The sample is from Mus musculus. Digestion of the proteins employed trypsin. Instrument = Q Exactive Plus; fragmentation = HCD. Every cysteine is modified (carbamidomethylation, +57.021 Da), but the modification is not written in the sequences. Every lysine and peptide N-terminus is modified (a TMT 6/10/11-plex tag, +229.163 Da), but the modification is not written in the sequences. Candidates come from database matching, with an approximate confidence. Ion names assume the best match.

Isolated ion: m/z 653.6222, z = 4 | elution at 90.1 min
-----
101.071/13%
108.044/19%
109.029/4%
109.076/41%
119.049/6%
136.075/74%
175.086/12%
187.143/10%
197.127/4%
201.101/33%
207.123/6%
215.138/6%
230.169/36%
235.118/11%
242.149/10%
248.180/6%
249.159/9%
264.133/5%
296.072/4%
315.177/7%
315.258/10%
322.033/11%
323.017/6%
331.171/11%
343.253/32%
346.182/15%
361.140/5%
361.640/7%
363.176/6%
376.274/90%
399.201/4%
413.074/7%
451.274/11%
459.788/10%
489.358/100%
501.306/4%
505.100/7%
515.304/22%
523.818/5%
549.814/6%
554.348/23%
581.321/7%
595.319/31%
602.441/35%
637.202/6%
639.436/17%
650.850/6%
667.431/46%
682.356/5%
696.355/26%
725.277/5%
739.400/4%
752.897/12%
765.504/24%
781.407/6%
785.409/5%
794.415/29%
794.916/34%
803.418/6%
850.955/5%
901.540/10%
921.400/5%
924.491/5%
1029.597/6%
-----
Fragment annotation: {"y1+": 376.274, "y2+": 489.358, "y3+": 602.441, "y4+": 765.504, "b1+": 343.253, "b3+": 554.348, "b4+": 667.431, "b6+": 901.540, "b6++": 451.274, "b7+": 1029.597, "b7++": 515.304, "b8++": 595.319, "b9++": 696.355, "b10++": 752.897, "b11++": 803.418, "b11-H2O++": 794.415, "b12-H2O++": 850.955, "a1+": 315.258, "a4+": 639.436, "LT-CO internal": 187.143, "LT-H2O internal": 197.127, "PH-CO internal": 207.123, "LT internal": 215.138, "PH internal": 235.118, "LQ internal": 242.149, "PHQ internal": 363.176, "PHQCW(ox) internal": 725.277, "imm. Q": 101.071, "imm. Y": 136.075, "whole tag": 230.169, "b11-H2O++ isotope": 794.916}
Peptide: LPNIPHQCW(ox)LTLQYLLK
Reliability: very likely, 90%
Modified residues: oxidation on W9
Calculated monoisotopic mass: 2610.4762 Da
Intensity explained: 72%
Backbone bonds with an ion: 13 of 16
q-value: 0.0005
Observed mass: 2610.460 Da
Residues whose order the peaks leave open: P2-N3, P5-H6, L12-Q13